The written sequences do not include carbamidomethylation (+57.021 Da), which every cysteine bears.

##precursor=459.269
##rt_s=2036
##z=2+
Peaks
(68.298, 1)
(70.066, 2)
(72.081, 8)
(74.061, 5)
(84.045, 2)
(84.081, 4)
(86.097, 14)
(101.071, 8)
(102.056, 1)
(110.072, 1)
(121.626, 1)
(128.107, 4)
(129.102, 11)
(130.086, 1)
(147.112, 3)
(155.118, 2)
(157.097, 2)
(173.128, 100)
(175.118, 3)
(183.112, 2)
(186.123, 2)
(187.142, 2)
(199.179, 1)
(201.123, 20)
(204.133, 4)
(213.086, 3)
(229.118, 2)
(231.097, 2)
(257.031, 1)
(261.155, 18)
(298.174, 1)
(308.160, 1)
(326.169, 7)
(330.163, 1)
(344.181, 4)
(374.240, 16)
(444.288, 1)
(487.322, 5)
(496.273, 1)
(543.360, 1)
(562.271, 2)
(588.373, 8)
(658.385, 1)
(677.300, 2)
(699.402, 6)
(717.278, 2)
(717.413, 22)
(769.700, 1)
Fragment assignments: imm V = 72.081, a1 = 74.061, imm E-H2O = 84.045, imm K-NH3 = 84.081, imm L/I = 86.097, imm E = 102.056, y1-H2O = 129.102, y1-NH3 = 130.086, y1 = 147.112, a2 = 173.128, b2-H2O = 183.112, y2-H2O = 186.123, b2 = 201.123, y2 = 204.133, internal-ET-H2O = 213.086, internal-VE = 229.118, internal-ET = 231.097, y3 = 261.155, internal-ETI-H2O = 326.169, b3 = 330.163, internal-ETI = 344.181, y4 = 374.240, y5 = 487.322, y6 = 588.373, y7-H2O = 699.402, y7 = 717.413
Top candidate: TVETILGGK, probability 0.99
Calculated mass: 916.5229 Da; Matched intensity: 86%; Cleavages seen: 7 of 8; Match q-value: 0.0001; Stretches of unproven order: T1-V2

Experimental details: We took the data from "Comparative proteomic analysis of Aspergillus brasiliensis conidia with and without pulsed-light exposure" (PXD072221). Source organism: Aspergillus brasiliensis CBS 101740. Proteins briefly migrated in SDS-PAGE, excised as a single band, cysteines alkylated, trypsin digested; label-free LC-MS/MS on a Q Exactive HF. The sample was digested using trypsin. Source instrument: Q Exactive HF.